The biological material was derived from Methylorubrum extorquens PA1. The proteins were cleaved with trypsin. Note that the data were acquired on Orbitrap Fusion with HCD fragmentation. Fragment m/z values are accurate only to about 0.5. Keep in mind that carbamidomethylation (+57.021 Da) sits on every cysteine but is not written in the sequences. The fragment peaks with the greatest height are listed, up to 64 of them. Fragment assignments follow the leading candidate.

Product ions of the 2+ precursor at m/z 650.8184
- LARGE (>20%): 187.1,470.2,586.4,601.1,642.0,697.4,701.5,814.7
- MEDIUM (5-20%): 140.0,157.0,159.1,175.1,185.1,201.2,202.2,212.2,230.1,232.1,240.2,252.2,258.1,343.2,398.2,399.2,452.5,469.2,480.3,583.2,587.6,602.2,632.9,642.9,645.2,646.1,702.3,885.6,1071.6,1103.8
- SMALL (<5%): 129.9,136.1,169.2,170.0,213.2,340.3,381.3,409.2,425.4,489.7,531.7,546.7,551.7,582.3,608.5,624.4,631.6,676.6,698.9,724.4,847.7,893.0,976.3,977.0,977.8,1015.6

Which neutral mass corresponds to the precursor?
The value is 1299.622 Da, the product of (m/z − 1.00728) and 2.

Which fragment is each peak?
175.1 y_1 | 232.1 y_2 | 586.4 y_5 | 701.5 y_6 | 814.7 y_7 | 885.6 y_8 | 1071.6 y_10 | 230.1 b_2 | 212.2 b_2-H2O | 398.2 b_4-H2O | 469.2 b_5-H2O | 470.2 b_5-NH3 | 582.3 b_6-H2O | 583.2 b_6-NH3 | 697.4 b_7-H2O | 202.2 a_2 | 399.2 b_4-NH3 or y_7-H2O++ | 642.0 p-H2O++ | 159.1 imm. W | 587.6 y_5 M+1

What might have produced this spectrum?
QTGEAIDPAWGR (prob. 99%)

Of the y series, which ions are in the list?
y1, y2, y5, y6, y7, y8 and y10.

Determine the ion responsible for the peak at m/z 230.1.
The ion b_2 accounts for m/z 230.1: the first 2 residues (QT), charge 1+.

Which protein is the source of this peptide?
NADH-quinone oxidoreductase (KEC54_06145, A0AAX3WHX7), residues 347 to 358.

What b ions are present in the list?
b2.